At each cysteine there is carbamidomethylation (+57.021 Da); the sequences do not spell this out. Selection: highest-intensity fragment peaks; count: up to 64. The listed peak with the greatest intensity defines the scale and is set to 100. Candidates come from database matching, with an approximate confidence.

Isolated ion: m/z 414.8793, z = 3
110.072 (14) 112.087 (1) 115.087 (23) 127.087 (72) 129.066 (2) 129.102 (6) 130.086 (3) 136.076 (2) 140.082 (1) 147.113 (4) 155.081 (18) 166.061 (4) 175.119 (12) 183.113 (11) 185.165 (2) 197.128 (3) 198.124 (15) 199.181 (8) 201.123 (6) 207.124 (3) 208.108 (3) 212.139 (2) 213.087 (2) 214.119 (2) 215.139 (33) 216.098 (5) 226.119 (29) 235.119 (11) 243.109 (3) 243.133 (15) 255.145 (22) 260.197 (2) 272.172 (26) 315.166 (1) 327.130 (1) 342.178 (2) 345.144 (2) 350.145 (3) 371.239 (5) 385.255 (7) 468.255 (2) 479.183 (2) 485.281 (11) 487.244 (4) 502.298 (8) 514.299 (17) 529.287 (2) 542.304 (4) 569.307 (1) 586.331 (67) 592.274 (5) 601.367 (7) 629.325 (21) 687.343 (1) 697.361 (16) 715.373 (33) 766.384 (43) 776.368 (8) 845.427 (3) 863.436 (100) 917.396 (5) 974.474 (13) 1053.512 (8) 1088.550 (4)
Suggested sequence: GPPQPHDELPR
Match confidence: near certain, 99%
Chemical formula: C54H83N17O17 | Precursor error: +0.6 ppm | Matched intensity: 64% | Order not fixed by the main ion series: G1-P2, P3-Q4
Peak identities: imm(H) (110.072) | imm(R-NH3) (112.087) | a2 (127.087) | b2 (155.081) | y1 (175.119) | PQ-CO internal (198.124) | PH-CO internal (207.124) | EL-CO internal (215.139) | PQ internal (226.119) | PH internal (235.119) | EL internal (243.133) | y2-NH3 (255.145) | y2 (272.172) | y5++ (315.166) | PHD internal (350.145) | y3 (385.255) | y8-H2O++ (487.244) | y4 (514.299) | PHDEL internal (592.274) | y5 (629.325) | y6 (766.384) | y7-H2O (845.427) | y7 (863.436) | y8-NH3 (974.474) | y9 (1088.550)

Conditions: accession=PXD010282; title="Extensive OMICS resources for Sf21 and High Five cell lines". Organisms in this study: Spodoptera frugiperda and Trichoplusia ni. Conditions of this sample: strain: Sf21; material: cells; extract: tryptic peptides, high pH reversed-phase prefractionated; method: MaxQuant Andromeda peak list, HCD FTMS. The digesting enzyme was trypsin. Where isotope peaks gave a fragment's charge, it was converted to its singly charged m/z.